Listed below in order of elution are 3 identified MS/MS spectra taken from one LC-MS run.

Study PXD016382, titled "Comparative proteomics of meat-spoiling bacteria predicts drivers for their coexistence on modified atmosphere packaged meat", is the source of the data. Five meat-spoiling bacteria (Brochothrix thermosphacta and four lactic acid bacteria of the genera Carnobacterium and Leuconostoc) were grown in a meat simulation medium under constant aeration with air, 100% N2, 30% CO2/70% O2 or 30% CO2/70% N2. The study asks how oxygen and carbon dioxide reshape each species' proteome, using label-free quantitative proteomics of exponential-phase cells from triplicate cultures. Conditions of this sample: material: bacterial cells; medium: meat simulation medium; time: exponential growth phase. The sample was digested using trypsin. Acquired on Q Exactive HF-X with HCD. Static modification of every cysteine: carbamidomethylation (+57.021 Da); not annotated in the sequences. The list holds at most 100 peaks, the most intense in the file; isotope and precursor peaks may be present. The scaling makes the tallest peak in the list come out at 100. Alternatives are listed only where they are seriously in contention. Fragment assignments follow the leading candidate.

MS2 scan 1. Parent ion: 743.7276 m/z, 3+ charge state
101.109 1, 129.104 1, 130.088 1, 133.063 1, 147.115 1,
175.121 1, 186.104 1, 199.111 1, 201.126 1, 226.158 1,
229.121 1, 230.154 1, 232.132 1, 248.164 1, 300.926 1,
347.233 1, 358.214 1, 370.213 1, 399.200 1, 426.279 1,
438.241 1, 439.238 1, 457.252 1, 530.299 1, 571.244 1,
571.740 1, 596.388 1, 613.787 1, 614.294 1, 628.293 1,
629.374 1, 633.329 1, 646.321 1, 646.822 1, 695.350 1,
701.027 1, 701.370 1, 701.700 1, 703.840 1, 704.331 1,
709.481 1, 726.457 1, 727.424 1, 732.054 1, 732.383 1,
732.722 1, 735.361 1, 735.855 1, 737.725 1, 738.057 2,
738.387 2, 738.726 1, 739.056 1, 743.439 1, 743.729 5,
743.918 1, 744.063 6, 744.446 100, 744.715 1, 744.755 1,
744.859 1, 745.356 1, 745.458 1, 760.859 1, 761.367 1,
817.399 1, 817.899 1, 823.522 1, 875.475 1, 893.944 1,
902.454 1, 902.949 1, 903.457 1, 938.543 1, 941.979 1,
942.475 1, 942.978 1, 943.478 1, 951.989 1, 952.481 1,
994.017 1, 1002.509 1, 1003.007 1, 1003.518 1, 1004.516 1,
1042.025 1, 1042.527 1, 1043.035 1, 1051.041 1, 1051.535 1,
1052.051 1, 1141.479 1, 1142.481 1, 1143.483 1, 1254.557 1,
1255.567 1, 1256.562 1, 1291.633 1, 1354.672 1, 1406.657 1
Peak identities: 147.12 [y1 +K]; 248.16 [y2 +T]; 347.23 [y3 +V]; 633.33 [y6 +GND]; 875.48 [y8 +NK]; 438.24 [y8++]; 1291.63 [y12]; 646.32 [y12++]; 1406.66 [y13 +N(deam)]; 703.84 [y13++]; 760.86 [y14++ +N]; 817.40 [y15++ +L]; 902.45 [y17++ +GL]; 951.99 [y18++ +V]; 1002.51 [y19++ +T]; 1051.04 [y20++ +P]; 701.03 [y20+++]; 226.16 [b2 +KP]; 426.28 [b4 +TV]; 596.39 [b6 +GL]; 709.48 [b7 +L]; 823.52 [b8 +N]; 938.54 [b9 +N(deam)]; 941.98 [b18++]; 1042.03 [b20++ +VT]; 129.10 [y1-H2O]; 130.09 [y1-NH3]; 230.15 [y2-H2O]; 893.94 [y17-NH3++]; 101.11 [a1]; 737.73 [precursor-H2O+++]; 738.06 [precursor-NH3+++]; 743.73 [precursor+++]; 646.82 [y12++ isotope]; 738.39 [precursor-NH3+++ isotope]; 738.73 [precursor-NH3+++ 2nd isotope]; 739.06 [precursor-NH3+++ 3rd isotope]; 744.06 [precursor+++ isotope]; 761.37 [y14++ isotope]; 817.90 [y15++ isotope]; 902.95 [y17++ isotope]; 903.46 [y17++ 2nd isotope]; 942.48 [b18++ isotope]; 942.98 [b18++ 2nd isotope]; 943.48 [b18++ 3rd isotope]; 1003.01 [y19++ isotope]; 1003.52 [y19++ 2nd isotope]; 1042.53 [b20++ isotope]; 1043.04 [b20++ 2nd isotope]; 1051.54 [y20++ isotope]
Sequence: KPTVGLLNN(deam)GTEENKGNDVTK
Match confidence: 99%
Other possibilities: -
Modifications: deamidation on N9; Organism: Carnobacterium divergens

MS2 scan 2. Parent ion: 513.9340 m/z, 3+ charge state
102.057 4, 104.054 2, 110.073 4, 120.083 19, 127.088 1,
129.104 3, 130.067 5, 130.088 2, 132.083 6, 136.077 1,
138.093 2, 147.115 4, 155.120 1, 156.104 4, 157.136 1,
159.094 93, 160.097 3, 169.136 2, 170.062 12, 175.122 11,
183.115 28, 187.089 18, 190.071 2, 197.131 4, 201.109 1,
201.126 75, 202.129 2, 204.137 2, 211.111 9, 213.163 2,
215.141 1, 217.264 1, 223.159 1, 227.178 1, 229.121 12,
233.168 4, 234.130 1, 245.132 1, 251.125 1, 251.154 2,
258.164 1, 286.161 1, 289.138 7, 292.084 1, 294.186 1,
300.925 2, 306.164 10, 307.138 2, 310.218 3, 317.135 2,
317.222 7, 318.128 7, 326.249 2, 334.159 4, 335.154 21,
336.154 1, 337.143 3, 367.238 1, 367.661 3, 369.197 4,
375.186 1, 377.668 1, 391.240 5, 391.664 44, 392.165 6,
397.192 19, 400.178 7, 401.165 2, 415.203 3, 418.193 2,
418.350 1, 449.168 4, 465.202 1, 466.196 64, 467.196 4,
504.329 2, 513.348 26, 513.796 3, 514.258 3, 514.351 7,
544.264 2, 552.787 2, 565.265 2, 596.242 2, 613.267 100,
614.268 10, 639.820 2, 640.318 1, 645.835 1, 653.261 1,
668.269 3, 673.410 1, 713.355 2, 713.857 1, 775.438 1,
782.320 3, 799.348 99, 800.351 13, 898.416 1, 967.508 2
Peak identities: 147.12 [y1 +K]; 294.19 [y2 +F]; 391.24 [y3 +P]; 504.33 [y4 +L]; 967.51 [y8]; 552.79 [y9++ +H]; 639.82 [y11++ +SS]; 713.36 [y12++ +F]; 129.10 [y1-H2O]; 130.09 [y1-NH3]; 233.17 [a2]; 110.07 [immonium H]; 120.08 [immonium F]; 640.32 [y11++ isotope]; 713.86 [y12++ isotope]
Sequence: LFSSHSFNDLPFK selected as M+1
Match confidence: 85%
Other possibilities: -
Modifications: none; Organism: Carnobacterium divergens

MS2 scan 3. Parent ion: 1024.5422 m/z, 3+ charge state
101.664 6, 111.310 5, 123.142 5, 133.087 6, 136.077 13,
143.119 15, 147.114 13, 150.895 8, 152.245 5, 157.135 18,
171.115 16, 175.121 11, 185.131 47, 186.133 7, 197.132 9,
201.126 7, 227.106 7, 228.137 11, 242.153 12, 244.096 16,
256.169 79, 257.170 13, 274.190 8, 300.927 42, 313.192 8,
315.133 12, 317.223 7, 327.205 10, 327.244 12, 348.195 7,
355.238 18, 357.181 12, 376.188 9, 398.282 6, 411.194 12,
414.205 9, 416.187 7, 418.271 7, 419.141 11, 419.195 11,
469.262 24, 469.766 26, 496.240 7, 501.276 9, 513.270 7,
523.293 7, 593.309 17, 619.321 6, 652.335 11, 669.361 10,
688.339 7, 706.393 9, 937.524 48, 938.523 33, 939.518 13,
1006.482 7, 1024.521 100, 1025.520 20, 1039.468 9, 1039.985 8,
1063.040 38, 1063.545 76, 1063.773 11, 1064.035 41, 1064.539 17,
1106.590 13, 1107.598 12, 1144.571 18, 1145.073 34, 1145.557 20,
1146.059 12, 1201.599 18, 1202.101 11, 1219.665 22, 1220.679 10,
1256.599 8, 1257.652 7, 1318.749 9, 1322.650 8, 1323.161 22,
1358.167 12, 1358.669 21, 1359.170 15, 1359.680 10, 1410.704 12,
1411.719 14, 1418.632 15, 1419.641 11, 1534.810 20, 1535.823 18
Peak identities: 147.11 [y1 +K]; 317.22 [y3 +GL]; 418.27 [y4 +T]; 1410.70 [y12]; 1063.04 [y18++]; 1144.57 [y19++ +Y]; 1322.65 [y22++ +NEL]; 1358.17 [y23++ +A]; 185.13 [b2 +AI]; 256.17 [b3 +A]; 355.24 [b4 +V]; 669.36 [b7 +ANE]; 201.13 [y4-NH3++]; 523.29 [b6-NH3]; 652.34 [b7-NH3]; 157.14 [a2]; 327.24 [a4]; 242.15 [AVA internal]; 315.13 [ANE internal]; 357.18 [NEL internal]; 376.19 [EFV internal]; 414.21 [VANE internal]; 136.08 [immonium Y]; 186.13 [b2 isotope]; 257.17 [b3 isotope]; 1063.55 [y18++ isotope]; 1145.07 [y19++ isotope]; 1323.16 [y22++ isotope]; 1358.67 [y23++ isotope]; 1359.17 [y23++ 2nd isotope]; 1359.68 [y23++ 3rd isotope]; 1411.72 [y12 isotope]
Sequence: AIAVANELYPEIEFVHTDFDTYLTGLK selected as M+2
Match confidence: 90%
Other possibilities: -
Modifications: none